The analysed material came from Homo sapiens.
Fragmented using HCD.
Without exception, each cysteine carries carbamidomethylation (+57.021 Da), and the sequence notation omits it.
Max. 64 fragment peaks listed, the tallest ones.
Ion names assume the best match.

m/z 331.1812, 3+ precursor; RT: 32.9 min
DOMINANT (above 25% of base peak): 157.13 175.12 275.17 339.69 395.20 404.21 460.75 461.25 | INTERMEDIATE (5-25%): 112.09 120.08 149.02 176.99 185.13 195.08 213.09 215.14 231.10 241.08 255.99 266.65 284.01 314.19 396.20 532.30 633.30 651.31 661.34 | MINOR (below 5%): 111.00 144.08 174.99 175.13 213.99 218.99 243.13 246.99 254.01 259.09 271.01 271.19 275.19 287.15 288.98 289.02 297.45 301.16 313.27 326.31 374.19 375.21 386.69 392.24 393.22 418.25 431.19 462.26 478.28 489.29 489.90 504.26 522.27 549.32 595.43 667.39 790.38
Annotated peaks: 175.12 = y1, 478.28 = y3, 549.32 = y4, 275.17 = y4(2+), 339.69 = y5(2+), 404.21 = y6(2+), 460.75 = y7(2+), 185.13 = b2, 314.19 = y2-17, 532.30 = y4-17, 266.65 = y4-17(2+), 661.34 = y5-17, 790.38 = y6-17, 395.20 = y6-18(2+), 157.13 = a2, 215.14 = int LE-28, 231.10 = int EE-28, 241.08 = int EE-18, 243.13 = int LE, 259.09 = int EE, 375.21 = int AFR, 504.26 = int EAFR, 112.09 = imm R-17, 120.08 = imm F, 461.25 = y7(2+) M+1
Assignment: ALEEAFRR
Estimated confidence: very high, 99%
Modifications: none | Matched intensity: 81% | Cleavages seen: 6 of 7 | Protein's organism: Homo sapiens